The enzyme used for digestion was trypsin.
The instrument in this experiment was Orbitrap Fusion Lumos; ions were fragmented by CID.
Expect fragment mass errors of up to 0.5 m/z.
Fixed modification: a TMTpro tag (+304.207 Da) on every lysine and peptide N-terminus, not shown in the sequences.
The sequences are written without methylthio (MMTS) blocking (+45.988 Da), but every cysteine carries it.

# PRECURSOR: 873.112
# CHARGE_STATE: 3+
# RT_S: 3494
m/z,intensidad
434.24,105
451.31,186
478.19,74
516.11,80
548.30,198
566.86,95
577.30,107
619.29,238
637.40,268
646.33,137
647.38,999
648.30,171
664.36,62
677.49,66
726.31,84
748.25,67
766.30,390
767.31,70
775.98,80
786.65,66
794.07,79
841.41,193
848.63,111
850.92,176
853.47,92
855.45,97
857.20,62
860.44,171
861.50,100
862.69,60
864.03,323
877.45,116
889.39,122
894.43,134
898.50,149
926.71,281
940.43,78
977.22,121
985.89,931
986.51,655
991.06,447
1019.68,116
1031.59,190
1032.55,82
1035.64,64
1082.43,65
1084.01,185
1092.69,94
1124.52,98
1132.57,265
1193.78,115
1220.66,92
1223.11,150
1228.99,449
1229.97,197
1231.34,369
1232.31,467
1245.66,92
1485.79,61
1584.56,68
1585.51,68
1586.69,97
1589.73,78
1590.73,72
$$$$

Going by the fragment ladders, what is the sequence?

Neutral mass 2616.314 Da (precursor m/z 873.112, 3+).

y ladder, read from the C-terminal end, beginning with water plus a proton (19.018):
y1 451.31: +432.29 = K(+304.21)
y ion 637.40: +186.09 = a gap that fits W, or A + D, or E + G, or S + V (order open)
y ion 766.30: +128.90 = E
y ion 894.43: +128.13 = Q
y ion 1031.59: +137.16 = H
y ion 1132.57: +100.98 = T
y ion 1245.66: +113.09 = L/I
Remaining mass between the last y ion and MH+: 1371.66 = an open gap

The b ladder begins at 1.007 (a proton) and is read from the N-terminus:
b1 434.24: +433.23 = E with the terminal +304.21
b2 548.30: +114.06 = N
b3 647.38: +99.08 = V
b5 841.41: +194.03 = a gap that fits G + H, or P + P (order open)
b6 898.50: +57.09 = G
b8 1124.52: +226.02 = a gap that fits E + P, or L/I + L/I (order open)
b ion 1485.79: +361.27 = an open gap
b ion 1586.69: +100.90 = T

From b 1124.52, y 1245.66 and the neutral mass: 248.15 = a gap that fits C(+45.99) + V, or F + T, or M(+15.99) + T (order open)

Sequence with mass gaps: ENV[194.03]G[226.02][248.15]LTHQE[186.09]K. Leu and Ile weigh the same, so both are written L.

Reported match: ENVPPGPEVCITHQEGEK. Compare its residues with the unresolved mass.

The gap of 194.03 is PP, calculated 194.106.
The gap of 226.02 is PE, calculated 226.095.
The gap of 248.15 is VC[Methylthio], calculated 248.065.
The gap of 186.09 is GE, calculated 186.064.
The peptide's calculated mass is 2616.317 Da.

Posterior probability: 99%
Annotated peaks: 451.31 is y1, 637.40 is y3, 766.30 is y4, 894.43 is y5, 1031.59 is y6, 1132.57 is y7, 566.86 is y7^2, 1245.66 is y8, 860.44 is y12^2, 889.39 is y13^2, 985.89 is y15^2, 1035.64 is y16^2, 1092.69 is y17^2, 434.24 is b1, 548.30 is b2, 647.38 is b3, 841.41 is b5, 898.50 is b6, 1124.52 is b8, 1485.79 is b11, 1586.69 is b12, 794.07 is b12^2, 926.71 is b14^2, 991.06 is b15^2, 1019.68 is b16^2, 877.45 is y5-NH3, 977.22 is y15-H2O^2, 853.47 is b13-H2O^2, 648.30 is b3 isotope, 767.31 is y4 isotope, 1032.55 is y6 isotope